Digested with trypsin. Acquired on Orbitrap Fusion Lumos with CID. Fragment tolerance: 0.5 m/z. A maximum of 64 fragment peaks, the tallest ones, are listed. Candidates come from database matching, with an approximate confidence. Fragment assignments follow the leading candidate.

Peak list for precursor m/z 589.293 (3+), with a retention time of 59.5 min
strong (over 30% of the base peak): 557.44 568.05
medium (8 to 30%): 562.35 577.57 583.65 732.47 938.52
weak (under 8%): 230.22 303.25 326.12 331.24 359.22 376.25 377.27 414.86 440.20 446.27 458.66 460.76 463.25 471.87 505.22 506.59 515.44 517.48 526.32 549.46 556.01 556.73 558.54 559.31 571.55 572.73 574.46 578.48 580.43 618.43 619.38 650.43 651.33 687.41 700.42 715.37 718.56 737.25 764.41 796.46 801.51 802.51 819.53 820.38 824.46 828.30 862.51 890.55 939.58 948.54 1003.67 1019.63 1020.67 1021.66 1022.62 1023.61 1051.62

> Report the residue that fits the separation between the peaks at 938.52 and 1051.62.
Subtraction gives 113.10, which matches the residue mass of leucine or isoleucine (L/I) (113.08).

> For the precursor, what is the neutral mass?
1764.857 Da, obtained as 3 × (m/z − 1.00728).

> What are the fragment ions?
303.25: y2
440.20: y3
715.37: y5
414.86: y6^2+
471.87: y7^2+
650.43: b3
824.46: b5
938.52: b6
1051.62: b7
526.32: b7^2+
732.47: b10^2+
446.27: b2-18
583.65: precursor-18^3+
939.58: b6 isotope

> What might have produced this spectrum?
(+229.16)-FSWSSNLM(+15.99)QHQR (99%)

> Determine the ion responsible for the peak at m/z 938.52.
The ion at m/z 938.52 is b6, corresponding to the first 6 residues (FSWSSN), charge 1+.